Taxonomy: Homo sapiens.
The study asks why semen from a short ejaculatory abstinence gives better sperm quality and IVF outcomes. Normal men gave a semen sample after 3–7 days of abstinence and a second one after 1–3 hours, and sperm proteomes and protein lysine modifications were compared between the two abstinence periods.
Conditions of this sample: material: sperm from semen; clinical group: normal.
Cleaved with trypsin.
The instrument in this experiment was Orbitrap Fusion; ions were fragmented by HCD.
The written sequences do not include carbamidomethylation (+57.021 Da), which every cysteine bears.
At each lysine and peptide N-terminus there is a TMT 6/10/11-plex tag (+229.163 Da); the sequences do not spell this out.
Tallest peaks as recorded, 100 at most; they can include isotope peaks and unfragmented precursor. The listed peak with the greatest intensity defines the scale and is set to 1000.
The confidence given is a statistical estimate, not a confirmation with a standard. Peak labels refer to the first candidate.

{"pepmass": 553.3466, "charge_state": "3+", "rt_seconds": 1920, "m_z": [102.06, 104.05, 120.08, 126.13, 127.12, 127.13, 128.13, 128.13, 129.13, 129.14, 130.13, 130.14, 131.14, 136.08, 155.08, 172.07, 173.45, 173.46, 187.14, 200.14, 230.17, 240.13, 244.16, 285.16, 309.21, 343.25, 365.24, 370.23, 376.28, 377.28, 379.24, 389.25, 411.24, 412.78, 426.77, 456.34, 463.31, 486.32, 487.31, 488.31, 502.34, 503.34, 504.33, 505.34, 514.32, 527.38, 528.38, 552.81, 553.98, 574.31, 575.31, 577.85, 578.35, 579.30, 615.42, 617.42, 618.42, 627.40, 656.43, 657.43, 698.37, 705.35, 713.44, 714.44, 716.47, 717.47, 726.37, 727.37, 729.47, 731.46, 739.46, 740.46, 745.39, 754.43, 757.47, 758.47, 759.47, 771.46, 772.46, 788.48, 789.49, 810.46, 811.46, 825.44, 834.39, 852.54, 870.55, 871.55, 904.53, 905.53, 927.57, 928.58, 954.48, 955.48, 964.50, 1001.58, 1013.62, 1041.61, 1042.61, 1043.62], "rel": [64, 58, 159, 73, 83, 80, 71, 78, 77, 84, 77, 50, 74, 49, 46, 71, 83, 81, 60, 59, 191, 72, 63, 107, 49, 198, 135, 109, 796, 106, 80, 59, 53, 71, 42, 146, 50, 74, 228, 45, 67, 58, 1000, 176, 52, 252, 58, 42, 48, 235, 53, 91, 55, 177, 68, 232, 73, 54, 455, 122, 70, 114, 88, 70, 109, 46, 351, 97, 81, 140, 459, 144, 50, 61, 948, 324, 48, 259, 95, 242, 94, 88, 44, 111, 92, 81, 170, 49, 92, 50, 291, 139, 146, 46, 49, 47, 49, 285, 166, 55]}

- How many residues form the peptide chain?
  It has 11 residues.

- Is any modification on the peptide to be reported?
  No modification to report.

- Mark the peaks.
  102.06: immonium E
126.13: tag reporter
127.12: tag reporter
127.13: tag reporter
128.13: tag reporter
128.13: tag reporter
129.13: tag reporter
129.14: tag reporter
130.13: tag reporter
130.14: tag reporter
131.14: tag reporter
172.07: internal-GN
230.17: whole tag
244.16: y2-17^2+
285.16: internal-LGN
309.21: y3^2+
343.25: b1
376.28: y1
377.28: y1 13C
456.34: b2
486.32: y2-18
487.31: y2-17
488.31: y2-17 13C
504.33: y2
505.34: y2 13C
527.38: b3
528.38: b3 13C
617.42: y3
618.42: y3 13C
729.47: a5
731.46: y4
739.46: b5-18
740.46: b5-18 13C
757.47: b5
758.47: b5 13C
759.47: b5 13C2
771.46: y5-17
772.46: y5-17 13C
788.48: y5
789.49: y5 13C
852.54: b6-18
870.55: b6
871.55: b6 13C
927.57: b7
928.58: b7 13C
1013.62: a8
1041.61: b8
1042.61: b8 13C
1043.62: b8 13C2

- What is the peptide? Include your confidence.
  ILAETLGNLQK
Match probability: 99%

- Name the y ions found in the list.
  y1, y2, y3, y4 and y5.

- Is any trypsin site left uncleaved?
  Missed cleavages: none.